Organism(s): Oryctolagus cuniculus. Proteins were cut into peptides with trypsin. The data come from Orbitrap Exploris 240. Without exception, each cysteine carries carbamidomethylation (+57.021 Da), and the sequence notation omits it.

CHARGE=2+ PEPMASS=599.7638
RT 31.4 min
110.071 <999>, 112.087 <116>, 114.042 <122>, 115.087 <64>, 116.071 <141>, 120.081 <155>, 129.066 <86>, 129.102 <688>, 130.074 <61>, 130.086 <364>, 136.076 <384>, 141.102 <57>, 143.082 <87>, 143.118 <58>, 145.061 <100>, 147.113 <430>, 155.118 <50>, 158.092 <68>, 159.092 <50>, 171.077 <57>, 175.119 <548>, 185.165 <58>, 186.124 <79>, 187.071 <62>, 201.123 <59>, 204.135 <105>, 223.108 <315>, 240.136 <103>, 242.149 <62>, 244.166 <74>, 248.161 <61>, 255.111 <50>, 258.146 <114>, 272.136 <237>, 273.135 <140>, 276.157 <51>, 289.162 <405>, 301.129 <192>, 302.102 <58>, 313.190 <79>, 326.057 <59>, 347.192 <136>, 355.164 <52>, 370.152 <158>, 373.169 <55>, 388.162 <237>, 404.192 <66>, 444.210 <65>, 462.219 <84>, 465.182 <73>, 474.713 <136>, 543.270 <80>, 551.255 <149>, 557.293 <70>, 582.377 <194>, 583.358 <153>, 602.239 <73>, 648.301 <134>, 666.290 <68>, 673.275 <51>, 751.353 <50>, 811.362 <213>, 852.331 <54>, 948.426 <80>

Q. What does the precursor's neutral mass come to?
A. The neutral mass is 1197.513 Da, from (m/z − 1.00728) × 2.

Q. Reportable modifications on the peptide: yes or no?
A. Negative.

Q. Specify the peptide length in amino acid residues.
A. A total of 9 residues.

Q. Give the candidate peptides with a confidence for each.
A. SYHYWDAEK
Certainty: 99%

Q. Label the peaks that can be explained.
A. 110.071 (H immonium) | 129.102 (y1-H2O) | 130.086 (y1-NH3) | 136.076 (Y immonium) | 147.113 (y1) | 159.092 (W immonium) | 187.071 (DA internal) | 223.108 (a2) | 258.146 (y2-H2O) | 273.135 (YH-CO internal) | 276.157 (y2) | 301.129 (YH internal) | 347.192 (y3) | 370.152 (b3-H2O) | 388.162 (b3) | 444.210 (y4-H2O) | 462.219 (y4) | 474.713 (y7²⁺) | 602.239 (HYWD internal) | 648.301 (y5) | 811.362 (y6) | 852.331 (b6) | 948.426 (y7)

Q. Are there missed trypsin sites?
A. Missed cleavages: none.

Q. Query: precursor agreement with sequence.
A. m/z calculated: 599.7618. Resulting error: +3.3 ppm.

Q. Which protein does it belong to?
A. Aspartate aminotransferase (GOT1, A0A5F9CJY4), residues 187 to 195.